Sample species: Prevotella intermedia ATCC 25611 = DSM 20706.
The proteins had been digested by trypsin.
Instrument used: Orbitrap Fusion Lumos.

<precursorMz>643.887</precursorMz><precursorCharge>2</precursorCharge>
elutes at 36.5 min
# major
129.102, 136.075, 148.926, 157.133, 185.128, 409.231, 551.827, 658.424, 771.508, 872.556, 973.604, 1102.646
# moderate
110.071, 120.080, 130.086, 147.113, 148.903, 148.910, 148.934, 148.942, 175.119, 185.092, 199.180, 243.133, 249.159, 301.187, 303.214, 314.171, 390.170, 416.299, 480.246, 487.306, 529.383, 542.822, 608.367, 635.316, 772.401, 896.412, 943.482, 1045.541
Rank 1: ALETTLELIRK, 99%
Modified residues: none; Chemical formula: C57H103N15O18; Monoisotopic mass: 1285.7606 Da; Explained intensity: 66%; Observed mass: 1285.759 Da
Identified fragments: y1-H2O 129.10; y1-NH3 130.09; y1 147.11; a2 157.13; b2 185.13; int. LE 243.13; y2 303.21; b3 314.17; y3 416.30; y8 2+ 487.31; y4 529.38; y9-H2O 2+ 542.82; y9 2+ 551.83; y10 2+ 608.37; y5 658.42; y6 771.51; y7 872.56; y8 973.60; y9 1102.65